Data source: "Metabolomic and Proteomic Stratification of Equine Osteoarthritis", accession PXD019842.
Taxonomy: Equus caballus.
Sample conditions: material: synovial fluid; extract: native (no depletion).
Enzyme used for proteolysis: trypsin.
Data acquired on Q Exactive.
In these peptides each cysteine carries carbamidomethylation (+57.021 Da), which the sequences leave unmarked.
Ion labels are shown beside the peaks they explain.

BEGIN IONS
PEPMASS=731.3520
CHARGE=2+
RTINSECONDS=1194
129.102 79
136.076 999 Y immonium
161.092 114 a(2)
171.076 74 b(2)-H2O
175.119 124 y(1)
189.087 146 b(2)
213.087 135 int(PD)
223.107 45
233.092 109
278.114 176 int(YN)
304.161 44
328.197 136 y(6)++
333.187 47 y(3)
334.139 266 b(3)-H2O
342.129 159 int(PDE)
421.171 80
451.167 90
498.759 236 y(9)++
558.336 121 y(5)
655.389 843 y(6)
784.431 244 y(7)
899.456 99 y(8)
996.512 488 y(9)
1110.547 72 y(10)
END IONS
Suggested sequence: TSYNPDEPPKTGR, 99%
Modifications: none
Chemical formula: C62H96N18O23
Calculated monoisotopic mass: 1460.6896 Da
Share of listed intensity explained: 91%
Bond coverage: 9 of 12
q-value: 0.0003
From protein: Fibrinogen gamma chain (FGG, F6W2Y1)
Position in protein: 92-104
Protein's organism: Equus caballus
Stretches of unproven order: T1-S2, P9-K10, T11-G12